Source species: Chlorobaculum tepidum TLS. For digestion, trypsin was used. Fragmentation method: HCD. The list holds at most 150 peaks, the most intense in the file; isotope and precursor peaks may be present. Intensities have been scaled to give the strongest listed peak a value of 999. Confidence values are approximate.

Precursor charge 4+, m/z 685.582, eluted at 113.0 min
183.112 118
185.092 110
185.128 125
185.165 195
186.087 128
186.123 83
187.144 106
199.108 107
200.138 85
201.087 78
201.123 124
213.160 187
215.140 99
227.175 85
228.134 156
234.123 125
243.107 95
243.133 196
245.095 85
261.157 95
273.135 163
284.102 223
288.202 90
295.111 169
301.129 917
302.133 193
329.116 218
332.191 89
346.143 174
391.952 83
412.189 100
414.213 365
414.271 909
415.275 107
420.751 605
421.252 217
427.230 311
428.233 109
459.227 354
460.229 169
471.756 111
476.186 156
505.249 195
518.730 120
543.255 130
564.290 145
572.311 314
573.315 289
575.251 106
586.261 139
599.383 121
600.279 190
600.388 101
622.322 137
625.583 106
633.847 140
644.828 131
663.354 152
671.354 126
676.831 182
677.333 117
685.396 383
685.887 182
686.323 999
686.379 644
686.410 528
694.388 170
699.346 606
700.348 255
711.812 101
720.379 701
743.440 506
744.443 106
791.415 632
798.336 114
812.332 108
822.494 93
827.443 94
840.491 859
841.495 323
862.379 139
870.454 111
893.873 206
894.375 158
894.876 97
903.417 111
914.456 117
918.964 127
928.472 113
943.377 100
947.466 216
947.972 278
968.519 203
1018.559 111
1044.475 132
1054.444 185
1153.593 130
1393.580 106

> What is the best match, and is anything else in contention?
YHIEGVM[Oxidation]GPDEFHEELPGSGKPGLK
Confidence in the match: very high, 99%

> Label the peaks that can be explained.
301.129 b2, 414.271 y4, 840.491 y9, 699.346 b6, 420.751 y9(2+), 743.440 y8, 414.213 b3, 841.495 y9 M+1, 427.230 int PGSGK, 947.972 y18(2+) M+1, 700.348 b6 M+1, 421.252 y9(2+) M+1, 947.466 y18(2+), 893.873 b15(2+), 302.133 b2 M+1, 600.279 b5, 273.135 a2, 894.375 b15(2+) M+1, 543.255 b4, 918.964 y17(2+), 671.354 a6, 599.383 y6, 428.233 int PGSGK M+1, 415.275 y4 M+1, 744.443 y8 M+1, 894.876 b15(2+) M+2
Probably mixed in: ANLDKANLAGANLAGVNFQR (3+), giving 186.087 b2, 564.290 y4, 663.354 y5, 720.379 y6, 791.415 y7, 968.519 b10, 1153.593 b12